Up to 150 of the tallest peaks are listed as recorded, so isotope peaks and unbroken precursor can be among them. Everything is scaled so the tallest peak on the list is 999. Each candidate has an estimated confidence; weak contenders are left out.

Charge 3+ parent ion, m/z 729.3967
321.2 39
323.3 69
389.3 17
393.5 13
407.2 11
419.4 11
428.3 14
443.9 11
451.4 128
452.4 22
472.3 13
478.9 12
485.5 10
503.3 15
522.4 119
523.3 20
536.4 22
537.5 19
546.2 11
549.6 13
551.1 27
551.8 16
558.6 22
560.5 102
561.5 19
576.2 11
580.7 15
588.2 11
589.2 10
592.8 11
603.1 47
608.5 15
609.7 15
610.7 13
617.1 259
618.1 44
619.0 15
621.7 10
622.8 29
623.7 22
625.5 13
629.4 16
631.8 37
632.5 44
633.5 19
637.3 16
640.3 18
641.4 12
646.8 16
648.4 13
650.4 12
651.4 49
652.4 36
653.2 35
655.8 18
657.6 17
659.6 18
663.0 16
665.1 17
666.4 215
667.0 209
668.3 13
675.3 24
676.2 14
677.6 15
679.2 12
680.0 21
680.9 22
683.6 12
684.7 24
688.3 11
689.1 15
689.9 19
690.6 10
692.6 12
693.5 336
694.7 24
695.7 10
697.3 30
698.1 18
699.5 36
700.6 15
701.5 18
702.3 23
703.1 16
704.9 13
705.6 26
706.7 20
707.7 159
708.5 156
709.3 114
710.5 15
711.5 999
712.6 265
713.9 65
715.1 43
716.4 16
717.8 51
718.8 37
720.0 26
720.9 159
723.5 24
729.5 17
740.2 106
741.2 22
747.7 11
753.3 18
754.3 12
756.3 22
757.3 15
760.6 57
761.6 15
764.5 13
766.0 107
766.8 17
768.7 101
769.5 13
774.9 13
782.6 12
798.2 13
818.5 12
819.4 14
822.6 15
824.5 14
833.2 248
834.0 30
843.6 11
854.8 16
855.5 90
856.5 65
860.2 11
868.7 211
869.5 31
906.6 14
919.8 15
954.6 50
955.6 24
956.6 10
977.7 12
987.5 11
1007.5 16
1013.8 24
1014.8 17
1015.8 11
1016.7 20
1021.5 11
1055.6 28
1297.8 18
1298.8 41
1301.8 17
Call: [TMTpro]-NPHSDTYIVFGEAK[TMTpro], secure
Mods: a TMTpro tag on the N-terminus and a TMTpro tag on K14
Precursor error: +0.8 ppm
Intensity explained: 28%
Bonds covered: 6 of 13
Source protein: Nascent polypeptide-associated complex subunit alpha (Nacalpha, Q94518)
Location: 114-127
Protein's organism: Drosophila melanogaster
Neutral mass: 2185.168 Da
What each peak is:
  451.4 y1
  452.4 y1 isotope
  522.4 y2
  523.3 y2 isotope
  560.5 b7++
  617.1 b8++
  651.4 y3
  666.4 y9++ or b9++
  708.5 y4
  740.2 b10++
  768.7 b11++
  833.2 b12++
  855.5 y5 or b5
  868.7 b13++
  954.6 y6
  955.6 y6 isotope

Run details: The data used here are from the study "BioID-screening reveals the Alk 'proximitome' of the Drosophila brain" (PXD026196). Biological source: Drosophila melanogaster. The study maps proteins in proximity to the receptor tyrosine kinase Alk in the Drosophila larval brain by in vivo proximity labelling with BirA*, TurboID and miniTurbo fused to endogenous Alk via CRISPR/Cas9 knock-in. Biotinylated proteins were enriched on streptavidin and quantified by multiplexed TMTpro LC-MS/MS against control brains. The proteins were cleaved with trypsin. Fragmentation was carried out by CID, with Orbitrap Fusion Lumos as the instrument. Fragment tolerance: 0.5 m/z.